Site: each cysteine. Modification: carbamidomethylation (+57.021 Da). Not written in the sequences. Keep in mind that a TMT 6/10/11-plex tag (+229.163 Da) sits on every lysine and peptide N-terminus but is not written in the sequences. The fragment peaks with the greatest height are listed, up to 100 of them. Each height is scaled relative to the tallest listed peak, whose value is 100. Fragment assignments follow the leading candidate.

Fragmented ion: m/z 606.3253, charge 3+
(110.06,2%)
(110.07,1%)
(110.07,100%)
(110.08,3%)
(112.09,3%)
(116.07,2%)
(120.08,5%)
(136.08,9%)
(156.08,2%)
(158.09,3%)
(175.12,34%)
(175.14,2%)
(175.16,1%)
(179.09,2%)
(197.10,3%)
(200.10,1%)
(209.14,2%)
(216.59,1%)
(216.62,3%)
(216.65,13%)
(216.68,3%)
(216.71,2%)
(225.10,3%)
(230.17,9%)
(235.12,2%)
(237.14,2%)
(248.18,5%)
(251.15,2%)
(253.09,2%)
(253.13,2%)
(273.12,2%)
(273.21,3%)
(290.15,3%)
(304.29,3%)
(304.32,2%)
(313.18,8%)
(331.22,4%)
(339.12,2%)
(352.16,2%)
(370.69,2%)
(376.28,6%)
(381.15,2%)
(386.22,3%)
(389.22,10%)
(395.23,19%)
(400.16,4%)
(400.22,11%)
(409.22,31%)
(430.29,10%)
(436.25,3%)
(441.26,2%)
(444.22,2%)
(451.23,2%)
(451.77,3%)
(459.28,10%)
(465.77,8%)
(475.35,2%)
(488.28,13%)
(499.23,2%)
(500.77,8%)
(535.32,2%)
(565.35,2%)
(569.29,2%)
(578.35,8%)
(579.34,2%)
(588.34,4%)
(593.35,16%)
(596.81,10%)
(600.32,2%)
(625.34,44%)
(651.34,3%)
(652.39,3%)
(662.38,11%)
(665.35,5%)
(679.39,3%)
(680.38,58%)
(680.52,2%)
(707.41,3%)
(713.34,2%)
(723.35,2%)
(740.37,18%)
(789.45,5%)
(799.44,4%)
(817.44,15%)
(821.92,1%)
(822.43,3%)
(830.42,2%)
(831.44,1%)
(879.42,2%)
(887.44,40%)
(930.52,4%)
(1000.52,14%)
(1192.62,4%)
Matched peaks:
m/z 175.12: y1
m/z 290.15: y2
m/z 389.22: y3
m/z 488.28: y4
m/z 625.34: y5
m/z 313.18: y5++
m/z 740.37: y6
m/z 370.69: y6++
m/z 887.44: y7
m/z 444.22: y7++
m/z 1000.52: y8
m/z 500.77: y8++
m/z 569.29: y9++
m/z 331.22: b1
m/z 430.29: b2
m/z 593.35: b3
m/z 680.38: b4
m/z 817.44: b5
m/z 409.22: b5++
m/z 465.77: b6++
m/z 1192.62: b8
m/z 596.81: b8++
m/z 665.35: b9++
m/z 821.92: b12++
m/z 158.09: y1-NH3
m/z 273.12: y2-NH3
m/z 662.38: b4-H2O
m/z 799.44: b5-H2O
m/z 400.22: b5-H2O++
m/z 565.35: a3
m/z 652.39: a4
m/z 789.45: a5
m/z 600.32: precursor-H2O+++
m/z 197.10: internal SH-CO
m/z 209.14: internal HV-CO
m/z 225.10: internal SH
m/z 237.14: internal HV
m/z 251.15: internal HL
m/z 253.09: internal DH
m/z 352.16: internal DHV
m/z 400.16: internal FDH
m/z 451.23: internal DHVV
m/z 499.23: internal FDHV
m/z 110.07: immonium H
m/z 112.09: immonium R-NH3
m/z 120.08: immonium F
m/z 136.08: immonium Y
m/z 230.17: whole tag
m/z 822.43: b12++ 13C
Candidates, best first:
  TVYSHLFDHVVDR | 0.99
Modified residues: only the fixed ones
Calculated monoisotopic mass: 1815.9471 Da
Precursor mass error: +3.8 ppm
Explained intensity: 79%
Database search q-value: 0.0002

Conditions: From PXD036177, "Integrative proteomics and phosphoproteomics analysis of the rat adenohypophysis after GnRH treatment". The material is from Rattus norvegicus. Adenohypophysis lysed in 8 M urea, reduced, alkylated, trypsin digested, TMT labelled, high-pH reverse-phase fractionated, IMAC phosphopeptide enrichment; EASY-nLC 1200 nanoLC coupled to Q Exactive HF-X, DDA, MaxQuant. Sample details: material: adenohypophysis; multiplexed conditions: negative control and GnRH (gonadorelin) treated. Digest: trypsin. Fragmented using HCD.